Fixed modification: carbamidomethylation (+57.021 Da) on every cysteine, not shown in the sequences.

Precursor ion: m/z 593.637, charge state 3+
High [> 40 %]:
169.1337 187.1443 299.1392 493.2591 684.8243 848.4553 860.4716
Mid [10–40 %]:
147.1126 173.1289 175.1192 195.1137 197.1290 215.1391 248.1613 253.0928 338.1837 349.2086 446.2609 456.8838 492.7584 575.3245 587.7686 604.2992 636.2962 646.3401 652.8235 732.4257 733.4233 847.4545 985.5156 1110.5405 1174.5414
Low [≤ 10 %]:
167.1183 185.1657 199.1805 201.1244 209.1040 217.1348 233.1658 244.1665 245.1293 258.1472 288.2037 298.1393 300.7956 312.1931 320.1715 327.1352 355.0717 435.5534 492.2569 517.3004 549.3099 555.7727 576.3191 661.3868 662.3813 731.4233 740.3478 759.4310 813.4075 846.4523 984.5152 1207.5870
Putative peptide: TLPVPPPEAHASM(ox)M(ox)LR, high
Calculated mass: 1777.8855 Da
Share of listed intensity explained: 35%
Cleavages seen: 8 of 15
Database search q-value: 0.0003
Neutral mass: 1777.889 Da
Fragment assignments: 175.12 (y1) | 187.14 (a2) | 197.13 (b2-H2O) | 215.14 (b2) | 288.20 (y2) | 298.14 (internal PEA) | 312.19 (b3) | 555.77 (y10-CH4SO++) | 587.77 (y10++) | 604.30 (y11-CH4SO++) | 636.30 (y11++) | 652.82 (y12-CH4SO++) | 684.82 (y12++) | 740.35 (y6) | 813.41 (y7-CH4SO) | 1110.54 (y10-CH4SO) | 1174.54 (y10) | 1207.59 (y11-CH4SO)

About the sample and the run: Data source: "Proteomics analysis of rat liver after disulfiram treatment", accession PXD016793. Species: Rattus norvegicus. Sample details: strain: Sprague-Dawley; material: liver; treatment: disulfiram; dose: 100 mg/kg body weight; medium: standard diet; time: 12 weeks. Enzymatic digestion was performed using trypsin. The fragmentation method was HCD, and the measurements were made on Q Exactive.